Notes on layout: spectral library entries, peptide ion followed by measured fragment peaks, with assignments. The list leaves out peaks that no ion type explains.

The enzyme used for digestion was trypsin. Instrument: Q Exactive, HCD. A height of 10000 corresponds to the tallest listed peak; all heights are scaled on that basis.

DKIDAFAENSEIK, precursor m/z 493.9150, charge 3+
120.081 : 10000 = imm. F
129.102 : 5273 = y1-H2O
130.086 : 2512 = y1-NH3
147.113 : 2974 = y1
260.197 : 1577 = y2
300.157 : 875 = internal IDA
371.231 : 792 = y3-H2O
543.276 : 1387 = b5
590.314 : 1152 = y5
690.349 : 755 = b6
719.358 : 1240 = y6
790.397 : 986 = y7
Match probability: 99%

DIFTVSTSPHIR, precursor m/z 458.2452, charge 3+
120.081 : 8003 = imm. F
175.119 : 2815 = y1
201.124 : 10000 = a2
221.128 : 1387 = internal FT-CO
229.118 : 1949 = b2
231.113 : 1445 = internal FT-H2O
249.124 : 859 = internal FT
522.316 : 1909 = y4
609.348 : 1152 = y5
710.395 : 1205 = y6
797.426 : 3677 = y7
896.493 : 1373 = y8
Match probability: 99%